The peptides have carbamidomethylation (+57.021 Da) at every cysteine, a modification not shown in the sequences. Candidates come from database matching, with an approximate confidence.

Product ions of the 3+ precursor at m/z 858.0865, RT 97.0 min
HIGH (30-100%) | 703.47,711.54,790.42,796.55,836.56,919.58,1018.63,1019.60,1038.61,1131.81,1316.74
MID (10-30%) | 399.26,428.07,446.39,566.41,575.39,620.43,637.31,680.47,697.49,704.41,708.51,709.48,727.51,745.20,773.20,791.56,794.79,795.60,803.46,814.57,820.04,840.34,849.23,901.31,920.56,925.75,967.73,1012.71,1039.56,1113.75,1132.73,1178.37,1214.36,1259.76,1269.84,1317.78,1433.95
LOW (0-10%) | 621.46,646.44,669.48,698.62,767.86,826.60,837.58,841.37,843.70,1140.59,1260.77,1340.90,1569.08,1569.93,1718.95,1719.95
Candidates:
- DREQVVSTFMGNGLAIPHGTDEAK (prob. 90%)
Mass error: -0.4 ppm
Explained intensity: 28%
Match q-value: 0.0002
Species: Staphylococcus aureus
Neutral mass: 2571.238 Da
Assignments:
mz,ion
620.43,y6
428.07,y8++
967.73,y9
1038.61,y10
820.04,y23+++
727.51,b6
814.57,b7
711.54,b13++
803.46,b15++
1718.95,b16
1113.75,b21++
1178.37,b22++
836.56,y8-H2O
796.55,b7-H2O
767.86,b14++ or y22+++
621.46,y6 isotope
837.58,y8-H2O isotope
1039.56,y10 isotope
1719.95,b16 isotope

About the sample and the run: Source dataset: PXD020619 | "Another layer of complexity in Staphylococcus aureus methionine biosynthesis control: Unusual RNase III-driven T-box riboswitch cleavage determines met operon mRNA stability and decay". Species of origin: Staphylococcus aureus subsp. aureus str. Newman. The protein sample was treated with trypsin for digestion. The experiment used CID for fragmentation. Fragment tolerance: 0.5 m/z.